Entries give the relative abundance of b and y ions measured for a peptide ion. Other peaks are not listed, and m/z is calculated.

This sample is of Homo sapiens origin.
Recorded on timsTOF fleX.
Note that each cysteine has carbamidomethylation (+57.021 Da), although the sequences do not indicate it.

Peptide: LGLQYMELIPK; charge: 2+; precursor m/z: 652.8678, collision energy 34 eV
    [1021.539, 100] = y8
    [948.486, 78] = b8
    [1134.623, 76] = y9
    [1191.644, 49] = y10
    [893.480, 34] = y7
    [1061.570, 34] = b9

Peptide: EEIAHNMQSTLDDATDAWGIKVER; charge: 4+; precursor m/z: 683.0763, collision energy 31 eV
    [1040.447, 100] = b9
    [825.356, 78] = b7
    [571.251, 59] = b10^2
    [1018.491, 33] = y18^2
    [887.510, 17] = y7
    [742.820, 16] = b13^2

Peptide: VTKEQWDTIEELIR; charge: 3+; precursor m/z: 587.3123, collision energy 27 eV
    [988.473, 100] = b8
    [873.504, 68] = y7
    [887.426, 56] = b7
    [772.399, 51] = b6
    [830.931, 23] = y13^2
    [988.531, 11] = y8

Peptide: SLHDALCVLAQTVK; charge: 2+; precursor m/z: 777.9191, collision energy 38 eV
    [1217.656, 100] = y11
    [1102.629, 87] = y10
    [1009.514, 65] = b9
    [1031.592, 53] = y9
    [1080.551, 49] = b10
    [896.429, 47] = b8
    [918.508, 20] = y8

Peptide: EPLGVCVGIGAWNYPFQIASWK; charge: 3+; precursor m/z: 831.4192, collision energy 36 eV
    [976.525, 100] = y8
    [1053.540, 72] = b11
    [982.503, 27] = b10
    [925.481, 24] = b9
    [998.991, 23] = y17^2
    [1139.588, 20] = y9
    [812.397, 9] = b8
    [1253.631, 9] = y10
    [879.472, 4] = y7

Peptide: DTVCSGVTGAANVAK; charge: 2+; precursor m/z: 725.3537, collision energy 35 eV
    [974.527, 100] = y11
    [731.405, 6] = y8
    [948.409, 6] = b10
    [1019.446, 4] = b11
    [887.495, 2] = y10
    [1134.557, 2] = y12
    [877.372, 1] = b9
    [476.181, 1] = b4
    [1133.489, 1] = b12
    [1233.626, 1] = y13
    [1232.558, 1] = b13
    [820.351, 1] = b8

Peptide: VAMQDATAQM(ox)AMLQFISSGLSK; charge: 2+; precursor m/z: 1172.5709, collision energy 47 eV
    [916.419, 100] = b9
    [838.467, 82] = y8
    [966.525, 82] = y9
    [1063.455, 51] = b10
    [1079.609, 51] = y10
    [545.239, 40] = b5
    [1134.492, 19] = b11

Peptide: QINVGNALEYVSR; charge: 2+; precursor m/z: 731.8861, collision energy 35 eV
    [1008.511, 100] = y9
    [951.489, 23] = y8
    [1221.622, 20] = y11
    [837.446, 17] = y7
    [1107.579, 17] = y10
    [939.489, 16] = b9
    [1102.553, 12] = b10
    [766.409, 5] = y6
    [1201.621, 3] = b11

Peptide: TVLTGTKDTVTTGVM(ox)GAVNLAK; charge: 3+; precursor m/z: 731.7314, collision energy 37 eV
    [975.529, 100] = y10
    [997.035, 99] = y20^2
    [940.493, 72] = y19^2
    [1016.562, 70] = b10
    [917.494, 52] = b9
    [889.969, 49] = y18^2
    [819.439, 48] = y8
    [988.522, 36] = b20^2
    [1076.577, 27] = y11
    [1117.610, 24] = b11
    [918.508, 10] = y9

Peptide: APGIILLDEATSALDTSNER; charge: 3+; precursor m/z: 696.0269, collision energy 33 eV
    [993.562, 100] = b10
    [992.464, 59] = y9
    [1094.609, 36] = b11
    [905.432, 25] = y8
    [922.524, 24] = b9
    [761.355, 21] = y14^2
    [1093.512, 11] = y10
    [834.395, 10] = y7
    [874.439, 9] = y16^2
    [1164.549, 9] = y11

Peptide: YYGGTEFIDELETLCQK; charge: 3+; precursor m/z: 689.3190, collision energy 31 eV
    [1135.530, 100] = y9
    [1175.489, 95] = b10
    [1020.503, 87] = y8
    [1046.447, 48] = b9
    [891.460, 42] = y7
    [931.420, 16] = b8